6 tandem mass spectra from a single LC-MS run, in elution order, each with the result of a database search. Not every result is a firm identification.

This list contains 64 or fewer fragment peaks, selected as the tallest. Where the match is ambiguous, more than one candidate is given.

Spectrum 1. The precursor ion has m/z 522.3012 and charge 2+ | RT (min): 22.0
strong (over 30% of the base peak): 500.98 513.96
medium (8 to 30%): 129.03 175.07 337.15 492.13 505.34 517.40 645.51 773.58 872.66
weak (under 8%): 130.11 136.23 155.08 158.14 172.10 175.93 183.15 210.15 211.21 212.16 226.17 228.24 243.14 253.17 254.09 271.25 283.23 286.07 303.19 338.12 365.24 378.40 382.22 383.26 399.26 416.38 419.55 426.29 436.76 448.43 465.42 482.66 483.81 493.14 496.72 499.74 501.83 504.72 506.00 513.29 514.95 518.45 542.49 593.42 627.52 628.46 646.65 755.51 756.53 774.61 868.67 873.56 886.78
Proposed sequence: (+43.01)-KVQQTLQR, strong, 90%
Fragment assignments: 645.51 y5, 872.66 y7, 773.58 y6, 517.40 y4, 175.07 y1, 271.25 b2, 756.53 y6-17, 416.38 y3, 774.61 y6 13C, 303.19 y2, 253.17 b2-18, 646.65 y5 13C, 873.56 y7 13C, 382.22 b3-17, 627.52 y5-18, 243.14 a2, 755.51 y6-18, 172.10 b1, 158.14 y1-17, 518.45 y4 13C

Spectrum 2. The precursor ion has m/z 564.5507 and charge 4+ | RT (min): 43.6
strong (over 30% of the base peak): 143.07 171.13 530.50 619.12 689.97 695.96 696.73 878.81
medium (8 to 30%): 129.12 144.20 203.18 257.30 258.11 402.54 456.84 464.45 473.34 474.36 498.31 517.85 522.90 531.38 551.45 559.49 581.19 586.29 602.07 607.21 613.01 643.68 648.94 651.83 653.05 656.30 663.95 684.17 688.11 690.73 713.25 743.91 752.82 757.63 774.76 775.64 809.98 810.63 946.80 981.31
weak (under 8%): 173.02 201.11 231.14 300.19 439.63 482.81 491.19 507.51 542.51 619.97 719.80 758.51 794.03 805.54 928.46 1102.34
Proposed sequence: AVMVVHNETATGVTSN(+0.98)IGAVRK, moderate, 65%; or AVMVVHN(+0.98)ETATGVTSNIGAVRK, very weak, 15%
These differ only in where the modification sits.
Fragment assignments (first sequence): 695.96 y20(3+), 143.07 a2, 171.13 b2, 530.50 y5, 878.81 y17(2+), 619.12 y18(3+), 473.34 y4, 586.29 y17(3+), 643.68 y6, 531.38 y5 13C, 129.12 y1-18, 809.98 y16(2+), 752.82 y15(2+), 402.54 y3, 474.36 y4 13C, 946.80 y9, 491.19 b9(2+)

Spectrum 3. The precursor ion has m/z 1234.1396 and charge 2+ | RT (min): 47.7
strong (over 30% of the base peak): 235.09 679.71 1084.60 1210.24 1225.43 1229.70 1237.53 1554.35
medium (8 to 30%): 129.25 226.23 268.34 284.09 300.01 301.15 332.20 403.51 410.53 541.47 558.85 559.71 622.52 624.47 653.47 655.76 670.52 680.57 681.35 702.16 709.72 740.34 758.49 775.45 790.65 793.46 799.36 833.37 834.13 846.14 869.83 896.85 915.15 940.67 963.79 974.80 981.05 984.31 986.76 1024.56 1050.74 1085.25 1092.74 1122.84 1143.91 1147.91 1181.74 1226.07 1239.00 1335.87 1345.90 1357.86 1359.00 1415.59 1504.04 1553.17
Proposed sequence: ALDKIFILHADHEQNASTSTVR selected as M+1, weak, 60%
Fragment assignments: 1229.70 y11, 1504.04 b13, 963.79 y9 or y17(2+), 1357.86 b12-17, 1122.84 b10, 410.53 b4-18, 670.52 b6-18, 1415.59 y13, 541.47 b5, 896.85 b8-18, 1092.74 y10

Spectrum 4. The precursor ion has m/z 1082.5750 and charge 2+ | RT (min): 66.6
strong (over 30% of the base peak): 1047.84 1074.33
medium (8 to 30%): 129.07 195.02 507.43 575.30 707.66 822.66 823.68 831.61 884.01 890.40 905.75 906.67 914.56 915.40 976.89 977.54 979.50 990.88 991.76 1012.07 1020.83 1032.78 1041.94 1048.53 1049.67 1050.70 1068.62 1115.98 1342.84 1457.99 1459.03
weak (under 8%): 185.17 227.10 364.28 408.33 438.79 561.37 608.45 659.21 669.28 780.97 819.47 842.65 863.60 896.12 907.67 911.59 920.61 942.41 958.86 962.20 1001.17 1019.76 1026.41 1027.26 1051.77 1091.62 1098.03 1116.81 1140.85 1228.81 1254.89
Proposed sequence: HGVNVTVN(+0.98)NLPVSGSIGETLR, strong, 95%
Fragment assignments: 976.89 y19-18(2+), 822.66 b8, 1115.98 y11, 1457.99 y14, 195.02 b2, 1032.78 b10-17, 1342.84 y13, 707.66 b7, 507.43 b5, 575.30 y5, 1459.03 y14 13C, 823.68 b8 13C, 408.33 b4, 608.45 b6, 1116.81 y11 13C

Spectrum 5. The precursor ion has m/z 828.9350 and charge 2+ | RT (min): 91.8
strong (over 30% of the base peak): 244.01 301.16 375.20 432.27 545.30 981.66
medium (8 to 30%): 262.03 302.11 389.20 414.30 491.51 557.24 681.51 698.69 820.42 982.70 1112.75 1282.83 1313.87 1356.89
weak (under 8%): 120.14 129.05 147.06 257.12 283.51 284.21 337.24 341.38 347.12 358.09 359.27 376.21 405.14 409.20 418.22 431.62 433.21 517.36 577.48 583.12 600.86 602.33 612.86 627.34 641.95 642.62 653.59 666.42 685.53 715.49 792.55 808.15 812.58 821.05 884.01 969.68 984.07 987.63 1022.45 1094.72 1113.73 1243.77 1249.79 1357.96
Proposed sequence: (+43.01)-SMLGIMPGHIYLPGK, strong, 90%
Fragment assignments: 432.27 b4, 981.66 y9, 301.16 y3, 244.01 b2-18, 375.20 b3, 545.30 b5, 1112.75 y10, 1282.83 y12, 414.30 y4 or b4-18, 262.03 b2, 982.70 y9 13C, 491.51 y9(2+), 1356.89 b12, 698.69 y13(2+), 557.24 y10(2+), 147.06 y1, 284.21 y3-17, 376.21 b3 13C, 517.36 a5, 812.58 b8-18, 1243.77 b11, 577.48 y5, 641.95 y12(2+), 1357.96 b12 13C, 433.21 b4 13C, 347.12 a3, 129.05 y1-18, 1113.73 y10 13C

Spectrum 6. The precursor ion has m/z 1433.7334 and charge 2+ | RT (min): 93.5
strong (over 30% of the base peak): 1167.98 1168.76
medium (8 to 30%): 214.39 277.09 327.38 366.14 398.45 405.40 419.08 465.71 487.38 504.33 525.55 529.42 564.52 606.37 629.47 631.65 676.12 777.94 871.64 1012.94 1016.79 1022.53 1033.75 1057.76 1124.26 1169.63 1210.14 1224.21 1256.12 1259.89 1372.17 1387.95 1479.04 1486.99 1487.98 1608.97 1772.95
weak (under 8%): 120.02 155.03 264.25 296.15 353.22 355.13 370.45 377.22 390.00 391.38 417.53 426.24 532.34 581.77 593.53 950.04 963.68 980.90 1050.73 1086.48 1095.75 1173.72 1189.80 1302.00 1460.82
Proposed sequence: AAFELPPNGVVNLGVGAPEGISSVANEEK selected as M+1, very weak, 30%; or AAFELPPN(+0.98)GVVNLGVGAPEGISSVANEEK, very weak, 15%; or AAFELPPNGVVN(+0.98)LGVGAPEGISSVANEEK, very weak, 10%
A deamidated peptide is hard to tell from a heavier isotope of the unmodified one.
Fragment assignments (first sequence): 1167.98 y24(2+), 629.47 b6, 1259.89 y12, 1387.95 y14, 1479.04 b15, 1224.21 y25(2+), 504.33 a5, 1033.75 y10, 1486.99 y15, 405.40 y3, 1016.79 y10-17, 1460.82 b15-18, 391.38 a4, 532.34 b5, 1095.75 b11

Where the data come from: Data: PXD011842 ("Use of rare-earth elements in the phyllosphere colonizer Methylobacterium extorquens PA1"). Taxon: Methylorubrum extorquens PA1. Conditions of this sample: strain: PA1; material: bacterial cells. Digestion: trypsin. Setup: Orbitrap Fusion, HCD. Fragment m/z values are accurate only to about 0.5.